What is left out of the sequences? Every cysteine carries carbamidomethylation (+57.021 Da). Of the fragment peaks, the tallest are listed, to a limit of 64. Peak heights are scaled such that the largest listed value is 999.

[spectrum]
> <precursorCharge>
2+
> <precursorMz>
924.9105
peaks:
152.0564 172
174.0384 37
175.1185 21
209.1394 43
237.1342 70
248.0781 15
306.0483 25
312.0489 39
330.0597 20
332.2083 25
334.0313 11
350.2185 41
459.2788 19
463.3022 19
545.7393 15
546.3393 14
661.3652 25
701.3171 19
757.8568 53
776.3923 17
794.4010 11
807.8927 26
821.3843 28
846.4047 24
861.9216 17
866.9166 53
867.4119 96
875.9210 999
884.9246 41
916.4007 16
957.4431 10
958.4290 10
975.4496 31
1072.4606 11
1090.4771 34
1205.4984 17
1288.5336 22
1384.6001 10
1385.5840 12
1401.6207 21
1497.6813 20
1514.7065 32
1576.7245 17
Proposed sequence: HVIIT(+79.97)DDEEEEQRR
Confidence: very high, 99%
Modified residues: phosphorylation on T5
Precursor error: +0.7 ppm
Measured neutral mass: 1847.806 Da
Residues whose order the peaks leave open: H1-V2, Q12-R13
Fragment annotation:
175.1185,y1
209.1394,a2
237.1342,b2
332.2083,b3-18
350.2185,b3
459.2788,y3
463.3022,b4
545.7393,y8^2
546.3393,b5-98
661.3652,b6-98
701.3171,y11-98^2
757.8568,y12-98^2
776.3923,b7-98
846.4047,y6
875.9210,precursor-98^2
916.4007,precursor-17^2
957.4431,y7-18
958.4290,y7-17
975.4496,y7
1072.4606,y8-18
1090.4771,y8
1205.4984,y9
1288.5336,y10-98
1401.6207,y11-98
1514.7065,y12-98
1576.7245,b13-98

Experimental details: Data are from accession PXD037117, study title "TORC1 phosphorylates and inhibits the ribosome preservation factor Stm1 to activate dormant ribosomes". The study's record names Saccharomyces cerevisiae and Homo sapiens. The sample: extract: phosphopeptides (Fe(III)-IMAC enrichment). The instrument was Orbitrap Fusion Lumos.